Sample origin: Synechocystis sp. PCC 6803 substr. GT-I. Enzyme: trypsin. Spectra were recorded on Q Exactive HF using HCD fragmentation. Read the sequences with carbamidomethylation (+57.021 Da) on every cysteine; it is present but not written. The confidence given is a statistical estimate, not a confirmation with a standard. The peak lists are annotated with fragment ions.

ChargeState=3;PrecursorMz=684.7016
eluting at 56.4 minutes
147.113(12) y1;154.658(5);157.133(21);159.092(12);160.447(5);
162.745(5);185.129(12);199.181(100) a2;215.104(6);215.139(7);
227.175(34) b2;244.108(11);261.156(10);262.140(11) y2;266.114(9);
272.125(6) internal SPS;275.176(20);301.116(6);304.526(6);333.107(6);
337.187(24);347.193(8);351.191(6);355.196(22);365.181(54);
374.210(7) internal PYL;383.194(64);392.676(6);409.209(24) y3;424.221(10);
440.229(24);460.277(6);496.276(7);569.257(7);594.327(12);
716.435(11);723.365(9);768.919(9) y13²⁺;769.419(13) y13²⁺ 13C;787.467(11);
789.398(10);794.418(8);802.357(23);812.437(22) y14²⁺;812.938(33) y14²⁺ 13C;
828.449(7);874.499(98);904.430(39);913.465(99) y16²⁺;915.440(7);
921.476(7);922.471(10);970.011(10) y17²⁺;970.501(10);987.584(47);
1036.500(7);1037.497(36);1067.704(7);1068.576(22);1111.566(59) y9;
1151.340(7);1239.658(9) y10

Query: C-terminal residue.
K (lysine).

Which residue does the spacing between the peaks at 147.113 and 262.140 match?
The spacing comes out at 115.027. That corresponds to aspartate (D), residue mass 115.027.

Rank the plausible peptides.
1. LLSDSPSLKPYLSEIFDK, 99%

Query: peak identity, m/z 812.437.
The ion observed at m/z 812.437 is y14²⁺. It represents the last 14 residues (SPSLKPYLSEIFDK), charge 2+.

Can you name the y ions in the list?
y1, y2, y3, y9, y10, y13, y14, y16 and y17.